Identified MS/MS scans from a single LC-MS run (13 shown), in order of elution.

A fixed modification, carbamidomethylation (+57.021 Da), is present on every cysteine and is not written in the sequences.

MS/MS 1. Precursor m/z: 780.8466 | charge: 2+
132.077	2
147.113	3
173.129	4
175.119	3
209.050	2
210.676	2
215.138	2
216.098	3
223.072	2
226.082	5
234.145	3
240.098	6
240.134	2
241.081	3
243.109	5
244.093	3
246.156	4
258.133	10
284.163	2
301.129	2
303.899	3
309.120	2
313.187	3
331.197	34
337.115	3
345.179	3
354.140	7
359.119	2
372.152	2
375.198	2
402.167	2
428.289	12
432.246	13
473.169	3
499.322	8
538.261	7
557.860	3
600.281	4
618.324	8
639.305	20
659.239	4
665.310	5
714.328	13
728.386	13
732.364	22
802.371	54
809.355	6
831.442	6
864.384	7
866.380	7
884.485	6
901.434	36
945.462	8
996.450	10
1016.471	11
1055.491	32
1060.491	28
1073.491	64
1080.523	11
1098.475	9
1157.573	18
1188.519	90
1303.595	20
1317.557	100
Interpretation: EQNEDNVNWTPSK
Conf.: 99%
Peak identities:
331.197: y3
1060.491: y9
732.364: y6
1303.595: y11
432.246: y4
618.324: y5
945.462: y8
354.140: b3-H2O
240.098: b2-H2O
831.442: y7
147.113: y1
234.145: y2
313.187: y3-H2O
241.081: b2-NH3
372.152: b3
359.119: internal NED

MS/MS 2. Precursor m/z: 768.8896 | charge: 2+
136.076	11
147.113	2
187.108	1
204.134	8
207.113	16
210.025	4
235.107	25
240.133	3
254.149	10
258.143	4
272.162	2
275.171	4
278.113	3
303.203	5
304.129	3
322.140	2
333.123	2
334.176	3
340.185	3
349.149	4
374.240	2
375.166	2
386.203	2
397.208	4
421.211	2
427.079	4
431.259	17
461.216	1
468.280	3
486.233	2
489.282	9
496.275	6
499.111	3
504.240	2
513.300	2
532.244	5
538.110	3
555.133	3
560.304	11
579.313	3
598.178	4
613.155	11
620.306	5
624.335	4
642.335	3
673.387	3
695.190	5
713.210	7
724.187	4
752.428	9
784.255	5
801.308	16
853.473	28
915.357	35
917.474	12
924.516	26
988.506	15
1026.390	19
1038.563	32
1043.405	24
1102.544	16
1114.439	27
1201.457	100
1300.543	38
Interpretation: ASIYNAM(ox)PLEGVQK
Conf.: 99%
Peak identities:
1038.563: y10-CH4SO
853.473: y8-CH4SO
924.516: y9-CH4SO
431.259: y4
1102.544: y10
988.506: y9
917.474: y8
560.304: y5
136.076: immonium Y
254.149: b3-H2O
752.428: y7-H2O
620.306: b6
532.244: b5-NH3
258.143: y2-NH3
275.171: y2
673.387: y6
374.240: y3
147.113: y1
272.162: b3

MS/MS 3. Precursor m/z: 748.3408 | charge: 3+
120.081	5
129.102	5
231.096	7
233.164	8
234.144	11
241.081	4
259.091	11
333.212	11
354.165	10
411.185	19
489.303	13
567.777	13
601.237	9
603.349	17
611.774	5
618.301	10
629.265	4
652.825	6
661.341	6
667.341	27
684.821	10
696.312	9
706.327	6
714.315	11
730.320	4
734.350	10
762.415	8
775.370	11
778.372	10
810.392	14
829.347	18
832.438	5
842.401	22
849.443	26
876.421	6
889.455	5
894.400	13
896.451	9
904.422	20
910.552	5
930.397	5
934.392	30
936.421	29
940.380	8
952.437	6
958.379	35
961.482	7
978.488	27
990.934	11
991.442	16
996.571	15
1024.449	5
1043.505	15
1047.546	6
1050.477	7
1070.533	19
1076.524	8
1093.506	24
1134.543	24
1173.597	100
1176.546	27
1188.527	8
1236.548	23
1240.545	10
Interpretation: EELGMSLDKM(ox)DESCLGVVSK
Conf.: 90%
Peak identities:
936.421: y17(2+)
978.488: y9
1176.546: y11-CH4SO
849.443: y8
1093.506: y10
842.401: y15(2+)
904.422: y17-CH4SO(2+)
411.185: b4-H2O
810.392: y15-CH4SO(2+)
489.303: y5
333.212: y3
234.144: y2
259.091: b2
1240.545: y11
684.821: y12(2+)
354.165: b3-H2O
762.415: y7
231.096: a2
961.482: y9-NH3
652.825: y12-CH4SO(2+)
129.102: y1-H2O
611.774: y11-H2O(2+)
241.081: b2-H2O
629.265: b6-H2O
Likely also present: YGHNEIDEPM(ox)FTQPLM(ox)YK, charge 3, m/z 749.00; its peaks: b5 601.237, y5 667.341, b6 714.315, b7 829.347, y7 896.451, b8 958.379

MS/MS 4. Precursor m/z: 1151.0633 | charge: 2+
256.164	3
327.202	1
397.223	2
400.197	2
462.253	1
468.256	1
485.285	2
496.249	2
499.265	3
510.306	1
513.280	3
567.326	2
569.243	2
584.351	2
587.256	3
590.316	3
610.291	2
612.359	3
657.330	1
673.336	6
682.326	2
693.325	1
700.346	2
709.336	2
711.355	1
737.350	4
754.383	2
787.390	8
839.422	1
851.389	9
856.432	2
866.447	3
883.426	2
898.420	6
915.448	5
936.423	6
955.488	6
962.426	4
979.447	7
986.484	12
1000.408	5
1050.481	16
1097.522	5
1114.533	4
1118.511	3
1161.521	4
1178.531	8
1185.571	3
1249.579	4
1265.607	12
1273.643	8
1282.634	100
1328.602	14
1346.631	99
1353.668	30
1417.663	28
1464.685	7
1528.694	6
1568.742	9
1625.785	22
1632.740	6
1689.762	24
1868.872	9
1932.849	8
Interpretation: VGVIGWGSQAPAQAQNM(ox)QDSLK
Conf.: 99%
Peak identities:
1282.634: y12-CH4SO
1346.631: y12
1353.668: y13-CH4SO
1417.663: y13
1689.762: y16
1625.785: y16-CH4SO
1050.481: y9
986.484: y9-CH4SO
1868.872: y18-CH4SO
851.389: y7
787.390: y7-CH4SO
1178.531: y10
979.447: y8
1632.740: y15
955.488: b10
1528.694: y14-NH3
915.448: y8-CH4SO
737.350: y6
1249.579: y11
1161.521: y10-NH3
962.426: y8-NH3
256.164: b3
866.447: b9-H2O
590.316: y5
1185.571: y11-CH4SO
610.291: internal PAQAQN
496.249: internal PAQAQ
709.336: y13(2+)
462.253: y4
327.202: internal GVIG

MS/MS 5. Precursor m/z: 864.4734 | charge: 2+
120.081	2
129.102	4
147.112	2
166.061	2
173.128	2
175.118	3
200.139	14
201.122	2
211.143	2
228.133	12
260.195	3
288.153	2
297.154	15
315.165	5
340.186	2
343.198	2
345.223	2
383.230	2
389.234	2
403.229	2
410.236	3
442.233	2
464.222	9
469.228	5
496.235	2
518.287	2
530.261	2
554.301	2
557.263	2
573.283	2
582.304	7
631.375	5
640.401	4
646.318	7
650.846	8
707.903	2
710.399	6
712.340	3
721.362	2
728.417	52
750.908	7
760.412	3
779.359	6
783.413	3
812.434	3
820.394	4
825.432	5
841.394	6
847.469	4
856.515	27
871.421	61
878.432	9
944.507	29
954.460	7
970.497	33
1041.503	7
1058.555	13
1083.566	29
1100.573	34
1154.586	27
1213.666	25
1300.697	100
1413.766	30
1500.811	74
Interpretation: NISISLEDKPLEEIK
Conf.: 99%
Peak identities:
1300.697: y11
1500.811: y13
728.417: y6
1100.573: y9
1413.766: y12
1083.566: y9-NH3
856.515: y7
1213.666: y10
297.154: b3-H2O
200.139: a2
228.133: b2
650.846: y11(2+)
750.908: y13(2+)
710.399: y6-H2O
469.228: internal PLEE
315.165: b3
129.102: y1-H2O
260.195: y2
410.236: b4-H2O
288.153: internal SIS
201.122: internal IS
147.112: y1
173.128: internal IS-CO
340.186: internal PLE
211.143: internal PL
389.234: y3
518.287: y4

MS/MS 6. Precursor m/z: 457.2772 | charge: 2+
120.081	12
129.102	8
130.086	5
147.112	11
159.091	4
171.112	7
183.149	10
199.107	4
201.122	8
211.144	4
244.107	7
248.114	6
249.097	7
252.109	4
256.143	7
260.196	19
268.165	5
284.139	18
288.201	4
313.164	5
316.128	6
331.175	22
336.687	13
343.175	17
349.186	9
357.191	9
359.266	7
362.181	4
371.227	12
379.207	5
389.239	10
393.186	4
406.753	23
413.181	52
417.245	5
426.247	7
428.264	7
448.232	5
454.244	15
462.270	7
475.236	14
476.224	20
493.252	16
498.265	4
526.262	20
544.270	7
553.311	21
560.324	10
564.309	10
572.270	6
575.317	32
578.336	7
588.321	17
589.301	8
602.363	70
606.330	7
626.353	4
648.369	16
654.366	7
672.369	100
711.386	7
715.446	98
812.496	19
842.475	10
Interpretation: TPLGWVIK
Conf.: 99%
Peak identities:
715.446: y6
602.363: y5
406.753: y7(2+)
553.311: internal PLGWV
812.496: y7
260.196: y2
343.175: internal GWV
454.244: internal PLGW
147.112: y1
357.191: internal LGW
129.102: y1-H2O
171.112: a2
359.266: y3
130.086: y1-NH3
268.165: internal PLG
199.107: b2
159.091: immonium W

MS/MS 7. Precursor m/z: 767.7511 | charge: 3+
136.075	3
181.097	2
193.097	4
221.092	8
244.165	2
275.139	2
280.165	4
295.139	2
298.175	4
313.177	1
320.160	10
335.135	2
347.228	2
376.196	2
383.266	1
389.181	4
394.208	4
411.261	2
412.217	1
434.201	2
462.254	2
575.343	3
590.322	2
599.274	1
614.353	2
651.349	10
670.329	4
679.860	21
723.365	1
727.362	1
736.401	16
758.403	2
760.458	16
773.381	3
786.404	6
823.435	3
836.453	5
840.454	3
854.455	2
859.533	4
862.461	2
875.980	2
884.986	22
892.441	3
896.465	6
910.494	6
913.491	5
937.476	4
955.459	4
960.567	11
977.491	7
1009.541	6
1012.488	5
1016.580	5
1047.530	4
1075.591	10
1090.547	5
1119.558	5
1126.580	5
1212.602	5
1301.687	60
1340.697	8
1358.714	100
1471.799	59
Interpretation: GYVVNPTVLGPEDTVGKLDSIK
Conf.: 99%
Peak identities:
1358.714: y13
1301.687: y12
1471.799: y14
884.986: y17(2+)
679.860: y13(2+)
736.401: y14(2+)
760.458: y7
960.567: y9
1075.591: y10
320.160: b3
651.349: y12(2+)
221.092: b2
1340.697: y13-H2O
836.453: y16(2+)
193.097: a2
298.175: internal PTV
280.165: internal PTV-H2O
575.343: y5
136.075: immonium Y
411.261: internal PTVL
462.254: y4
875.980: y17-H2O(2+)
347.228: y3
412.217: internal VNPT

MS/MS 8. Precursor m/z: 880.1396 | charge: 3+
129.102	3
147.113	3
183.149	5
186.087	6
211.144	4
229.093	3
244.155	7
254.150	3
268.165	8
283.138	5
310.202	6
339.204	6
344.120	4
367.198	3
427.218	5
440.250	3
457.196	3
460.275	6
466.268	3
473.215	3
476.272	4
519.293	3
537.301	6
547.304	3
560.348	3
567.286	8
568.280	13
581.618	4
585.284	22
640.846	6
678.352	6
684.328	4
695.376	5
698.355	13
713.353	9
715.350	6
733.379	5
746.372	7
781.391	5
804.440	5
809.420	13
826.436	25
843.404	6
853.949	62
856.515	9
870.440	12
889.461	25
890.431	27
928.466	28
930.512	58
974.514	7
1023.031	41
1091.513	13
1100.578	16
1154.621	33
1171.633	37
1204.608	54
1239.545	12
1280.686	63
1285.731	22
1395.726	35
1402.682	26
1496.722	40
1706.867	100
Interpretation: GQPLPTPAVAPITDPEHLATEAATIK
Conf.: 90%
Peak identities:
1706.867: y16
1280.686: y12
853.949: y16(2+)
1023.031: y20(2+)
1496.722: y14
1395.726: y13
889.461: y17(2+)
698.355: y13(2+)
268.165: internal PAV
974.514: y19(2+)
640.846: y12(2+)
186.087: b2
537.301: internal PTPAVA
804.440: y8
283.138: b3
427.218: internal PITD
367.198: internal PTPA
129.102: y1-H2O
147.113: y1
519.293: y10-NH3(2+)

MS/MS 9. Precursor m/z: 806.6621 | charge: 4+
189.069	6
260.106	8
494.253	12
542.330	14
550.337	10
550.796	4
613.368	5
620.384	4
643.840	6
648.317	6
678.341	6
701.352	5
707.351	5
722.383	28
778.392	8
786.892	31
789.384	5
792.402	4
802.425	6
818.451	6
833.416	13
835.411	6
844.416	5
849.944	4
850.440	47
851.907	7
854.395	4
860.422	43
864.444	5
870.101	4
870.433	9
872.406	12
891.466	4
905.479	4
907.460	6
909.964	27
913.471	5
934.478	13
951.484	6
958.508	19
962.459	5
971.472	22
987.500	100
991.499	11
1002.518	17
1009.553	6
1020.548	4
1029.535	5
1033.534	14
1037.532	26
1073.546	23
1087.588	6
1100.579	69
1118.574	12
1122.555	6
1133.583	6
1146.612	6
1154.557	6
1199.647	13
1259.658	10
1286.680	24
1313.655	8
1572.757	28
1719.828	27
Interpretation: GMALNLQADHVGVVVFGNDSVIHQGDLVYR
Conf.: 90%
Peak identities:
987.500: y8
1100.579: y9
850.440: y7
860.422: y15(2+)
786.892: y14(2+)
722.383: y6
1572.757: y14
909.964: y16(2+)
1719.828: y15
1037.532: y19(2+)
1286.680: y11
1199.647: y10
833.416: y7-NH3
494.253: y8(2+)
550.337: y4
260.106: b3
851.907: y15-NH3(2+)
189.069: b2
1146.612: y21-H2O(2+)
643.840: y11(2+)
701.352: y12(2+)
792.402: y29(4+)
550.796: y9(2+)

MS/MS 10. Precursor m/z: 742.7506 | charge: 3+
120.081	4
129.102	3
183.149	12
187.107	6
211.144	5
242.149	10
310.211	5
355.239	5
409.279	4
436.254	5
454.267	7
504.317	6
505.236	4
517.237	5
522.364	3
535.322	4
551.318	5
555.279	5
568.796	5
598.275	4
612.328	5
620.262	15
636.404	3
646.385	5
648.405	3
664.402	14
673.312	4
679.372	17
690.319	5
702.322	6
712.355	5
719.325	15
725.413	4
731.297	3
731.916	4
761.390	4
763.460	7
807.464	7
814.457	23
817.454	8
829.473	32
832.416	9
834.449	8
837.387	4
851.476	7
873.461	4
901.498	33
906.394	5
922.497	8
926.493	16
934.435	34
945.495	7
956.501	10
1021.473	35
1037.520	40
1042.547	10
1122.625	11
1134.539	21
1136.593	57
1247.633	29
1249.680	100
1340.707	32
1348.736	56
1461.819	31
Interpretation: DVPIGSPVLVLVDDKGSVAAFK
Conf.: 99%
Peak identities:
1249.680: y12
1136.593: y11
1348.736: y13
1037.520: y10
901.498: y18(2+)
829.473: y16(2+)
1461.819: y14
679.372: y7
183.149: internal PI-CO
242.149: internal VAA
922.497: y9
807.464: y8
187.107: a2
551.318: internal PIGSPV
310.211: internal VPI
436.254: y4
211.144: internal PI
568.796: y11(2+)
409.279: internal PVLV
535.322: y5
120.081: immonium F
129.102: y1-H2O
522.364: internal PVLVL

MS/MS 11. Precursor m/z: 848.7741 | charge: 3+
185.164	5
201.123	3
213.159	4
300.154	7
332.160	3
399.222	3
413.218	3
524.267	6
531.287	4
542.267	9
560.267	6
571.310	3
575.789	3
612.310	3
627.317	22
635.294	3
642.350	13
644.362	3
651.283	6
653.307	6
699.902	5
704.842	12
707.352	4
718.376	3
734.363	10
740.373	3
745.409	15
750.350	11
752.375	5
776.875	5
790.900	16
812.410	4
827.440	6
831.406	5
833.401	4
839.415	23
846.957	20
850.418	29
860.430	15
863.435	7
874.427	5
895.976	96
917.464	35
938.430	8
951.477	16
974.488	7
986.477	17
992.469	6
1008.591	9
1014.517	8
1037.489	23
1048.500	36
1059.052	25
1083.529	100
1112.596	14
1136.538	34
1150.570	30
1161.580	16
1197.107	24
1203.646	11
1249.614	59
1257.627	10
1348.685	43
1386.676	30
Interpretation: IVTWVNEHGGGVVIPFSVEFETK
Conf.: 90%
Peak identities:
1083.529: y9
1249.614: b12
1348.685: b13
1150.570: b11
839.415: y7
986.477: y8
734.363: y6-H2O
542.267: y9(2+)
1014.517: y19-NH3(2+)
560.267: internal PFSVE
524.267: y4
653.307: y5
752.375: y6
185.164: a2
213.159: b2
635.294: y5-H2O
332.160: internal PFS
575.789: b11(2+)

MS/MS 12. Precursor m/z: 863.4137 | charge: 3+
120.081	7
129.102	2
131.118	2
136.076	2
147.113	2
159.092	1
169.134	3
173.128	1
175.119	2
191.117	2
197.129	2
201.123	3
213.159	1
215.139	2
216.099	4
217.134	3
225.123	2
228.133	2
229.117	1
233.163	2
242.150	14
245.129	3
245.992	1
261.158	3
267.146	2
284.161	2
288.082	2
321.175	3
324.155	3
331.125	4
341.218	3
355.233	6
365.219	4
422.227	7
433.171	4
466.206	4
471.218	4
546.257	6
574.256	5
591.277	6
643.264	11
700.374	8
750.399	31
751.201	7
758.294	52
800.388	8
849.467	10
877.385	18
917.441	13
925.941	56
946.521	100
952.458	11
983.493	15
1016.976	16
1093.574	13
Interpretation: NTDLFFPPEFGDDFPVSLQTSSK
Conf.: 99%
Peak identities:
946.521: y9
925.941: y17(2+)
750.399: y7
242.150: internal LQ
849.467: y8
120.081: immonium F
422.227: y4
591.277: b5
574.256: b5-NH3
331.125: b3
216.099: b2
324.155: internal PPE
321.175: y3
201.123: internal SL
245.129: internal FP
261.158: internal LF
169.134: internal PV-CO
217.134: internal FP-CO
197.129: internal PV
284.161: internal PVS
129.102: y1-H2O
147.113: y1
288.082: internal GDD
233.163: internal LF-CO
229.117: internal DL
173.128: internal SL-CO

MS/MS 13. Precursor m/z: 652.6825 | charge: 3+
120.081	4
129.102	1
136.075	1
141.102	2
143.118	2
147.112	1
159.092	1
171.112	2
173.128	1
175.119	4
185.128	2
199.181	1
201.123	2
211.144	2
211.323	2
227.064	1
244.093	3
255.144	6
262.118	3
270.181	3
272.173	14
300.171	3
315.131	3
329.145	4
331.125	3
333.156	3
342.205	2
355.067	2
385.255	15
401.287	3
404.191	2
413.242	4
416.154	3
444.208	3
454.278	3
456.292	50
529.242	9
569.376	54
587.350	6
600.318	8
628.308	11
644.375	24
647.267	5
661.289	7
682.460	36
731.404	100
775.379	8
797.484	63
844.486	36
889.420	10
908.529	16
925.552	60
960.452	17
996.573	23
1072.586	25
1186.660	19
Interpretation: LWNDVFNAAQDLLALPR
Conf.: 99%
Peak identities:
797.484: y7
925.552: y8
569.376: y5
456.292: y4
682.460: y6
996.573: y9
960.452: b8
908.529: y8-NH3
385.255: y3
272.173: y2
628.308: b5
889.420: b7
529.242: b4
775.379: b6
255.144: y2-NH3
120.081: immonium F
175.119: y1
413.242: internal DLLA
329.145: internal NDV
416.154: internal WND
300.171: b2
333.156: internal FNA
244.093: internal QD
262.118: internal FN
315.131: internal AQD
404.191: internal FNAA
211.144: internal LP
185.128: internal LA
159.092: immonium W

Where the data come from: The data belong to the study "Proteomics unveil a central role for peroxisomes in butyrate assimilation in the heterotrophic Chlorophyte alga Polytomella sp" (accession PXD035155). Source organism: Polytomella sp. SAG 198.80. Conditions of this sample: strain: SAG 198.80; material: cells; medium: HBP medium with butyrate (1 gC/L); time: exponential growth phase. Protein digestion was performed with trypsin. Mass spectrometer: Q Exactive HF.